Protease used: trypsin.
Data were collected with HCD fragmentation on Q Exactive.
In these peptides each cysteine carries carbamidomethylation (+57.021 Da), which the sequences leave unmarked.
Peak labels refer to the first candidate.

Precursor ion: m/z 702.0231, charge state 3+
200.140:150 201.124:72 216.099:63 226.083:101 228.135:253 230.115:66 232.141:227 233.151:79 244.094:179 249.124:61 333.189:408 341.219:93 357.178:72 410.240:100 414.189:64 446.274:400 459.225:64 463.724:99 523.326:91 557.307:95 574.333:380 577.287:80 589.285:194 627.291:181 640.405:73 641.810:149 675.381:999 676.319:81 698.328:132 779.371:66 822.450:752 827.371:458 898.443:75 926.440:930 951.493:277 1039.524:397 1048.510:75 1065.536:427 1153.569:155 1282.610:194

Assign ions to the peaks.
232.141 is y2 +GR, 333.189 is y3 +T, 446.274 is y4 +L, 574.333 is y5 +Q, 675.381 is y6 +T, 822.450 is y7 +F, 951.493 is y8 +E, 1065.536 is y9 +N, 627.291 is b6, 698.328 is b7 +A, 827.371 is b8 +E, 414.189 is b8(2+), 926.440 is b9 +V, 463.724 is b9(2+), 1039.524 is b10 +L, 1153.569 is b11 +N, 577.287 is b11(2+), 1282.610 is b12 +E, 641.810 is b12(2+), 557.307 is y5-NH3, 1048.510 is y9-NH3, 898.443 is a9, 200.140 is int. LN-CO, 216.099 is int. NE-CO, 226.083 is int. NE-H2O, 228.135 is int. LN, 230.115 is int. TQ, 244.094 is int. NE, 249.124 is int. FT, 357.178 is int. LNE

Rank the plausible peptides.
FAGDHVAEVLNEFTQLTGR (near certain, 99%)